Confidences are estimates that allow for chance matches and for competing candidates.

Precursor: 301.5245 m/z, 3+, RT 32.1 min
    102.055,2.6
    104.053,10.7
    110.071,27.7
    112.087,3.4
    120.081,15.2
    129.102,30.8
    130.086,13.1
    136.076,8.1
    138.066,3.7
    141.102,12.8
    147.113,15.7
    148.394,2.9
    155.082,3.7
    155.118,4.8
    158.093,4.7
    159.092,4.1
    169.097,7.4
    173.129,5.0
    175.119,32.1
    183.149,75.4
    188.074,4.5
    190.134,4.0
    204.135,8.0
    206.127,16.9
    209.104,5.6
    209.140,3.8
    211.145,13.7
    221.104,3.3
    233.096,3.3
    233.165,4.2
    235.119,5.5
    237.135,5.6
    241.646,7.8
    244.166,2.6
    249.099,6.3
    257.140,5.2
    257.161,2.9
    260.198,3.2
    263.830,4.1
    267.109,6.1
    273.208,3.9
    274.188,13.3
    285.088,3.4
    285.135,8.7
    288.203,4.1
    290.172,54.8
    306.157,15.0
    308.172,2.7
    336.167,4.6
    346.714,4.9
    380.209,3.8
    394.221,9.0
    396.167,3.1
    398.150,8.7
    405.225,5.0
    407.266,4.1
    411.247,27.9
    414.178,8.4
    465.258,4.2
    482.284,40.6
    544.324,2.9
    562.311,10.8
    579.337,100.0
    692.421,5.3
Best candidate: LPLPAHVR [confident, 99%]
Modifications: none; Error: +2.1 ppm; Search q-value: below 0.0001; Source protein: TLC domain containing 1 (Tlcd1, G3IGI1); Species: Cricetulus griseus
Fragment assignments: 110.07 = H immonium | 112.09 = R-NH3 immonium | 141.10 = internal-PA-CO | 158.09 = y1-NH3 | 169.10 = internal-PA | 175.12 = y1 | 183.15 = a2 | 206.13 = y3++ | 209.10 = internal-AH | 209.14 = internal-HV-CO | 211.15 = b2 | 237.14 = internal-HV | 241.65 = y4++ | 257.16 = y2-NH3 | 263.83 = y7+++ | 274.19 = y2 | 290.17 = y5++ | 306.16 = internal-PAH | 308.17 = internal-AHV | 346.71 = y6++ | 394.22 = y3-NH3 | 405.23 = internal-PAHV | 411.25 = y3 | 465.26 = y4-NH3 | 482.28 = y4 | 562.31 = y5-NH3 | 579.34 = y5 | 692.42 = y6

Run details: Source organism: Cricetulus griseus. Conditions of this sample: strain: CHO-K1GS (non-antibody producing); material: cell pellet; medium: CD FortiCHO with 4 mM L-glutamine; treatment: cycloheximide before harvest; dose: 100 µg/ml for 5 min; time: 96 h (exponential phase). Digestion enzyme: trypsin. Run on Orbitrap Eclipse, fragmented with HCD.